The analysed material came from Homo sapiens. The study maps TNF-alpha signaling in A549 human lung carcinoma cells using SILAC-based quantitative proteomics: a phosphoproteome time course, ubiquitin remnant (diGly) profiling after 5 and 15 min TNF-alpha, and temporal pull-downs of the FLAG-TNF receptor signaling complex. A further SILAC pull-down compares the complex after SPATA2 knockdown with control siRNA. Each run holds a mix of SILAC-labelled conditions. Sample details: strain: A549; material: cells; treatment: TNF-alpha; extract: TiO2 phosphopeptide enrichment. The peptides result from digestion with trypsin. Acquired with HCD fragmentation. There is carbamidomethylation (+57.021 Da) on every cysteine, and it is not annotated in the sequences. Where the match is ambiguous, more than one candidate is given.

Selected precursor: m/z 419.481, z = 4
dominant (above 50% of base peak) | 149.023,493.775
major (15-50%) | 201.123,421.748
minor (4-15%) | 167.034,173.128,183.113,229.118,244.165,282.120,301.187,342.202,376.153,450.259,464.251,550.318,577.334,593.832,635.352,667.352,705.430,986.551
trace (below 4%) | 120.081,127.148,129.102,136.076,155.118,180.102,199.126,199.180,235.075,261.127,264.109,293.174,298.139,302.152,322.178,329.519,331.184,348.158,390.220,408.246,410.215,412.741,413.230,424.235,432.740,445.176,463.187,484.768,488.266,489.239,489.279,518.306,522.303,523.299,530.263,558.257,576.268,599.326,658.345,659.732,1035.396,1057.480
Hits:
  IDLM[+15.9949]SISGHKIYGPK - very strong, 99%
Theoretical neutral mass: 1673.8811 Da; Intensity explained: 58%; Backbone bonds with an ion: 12 of 14; Neutral mass: 1673.895 Da
Labelled peaks: 129.102 y1-H2O, 136.076 immonium Y, 201.123 a2, 229.118 b2, 235.075 internal-M[+15.9949]S, 244.165 y2, 261.127 internal-LM[+15.9949], 264.109 internal-SGH-H2O, 282.120 internal-SGH, 301.187 y3, 329.519 y9+++, 342.202 b3, 348.158 internal-LM[+15.9949]S, 376.153 internal-DLM[+15.9949], 410.215 internal-SGHK, 421.748 y7++, 450.259 y8++, 463.187 internal-DLM[+15.9949]S, 464.251 y4, 484.768 y9-H2O++, 489.239 b4, 493.775 y9++, 550.318 y10++, 558.257 b5-H2O, 576.268 b5, 577.334 y5, 593.832 y11++, 635.352 y12-CH4SO++, 658.345 y12-H2O++, 667.352 y12++, 705.430 y6, 986.551 y9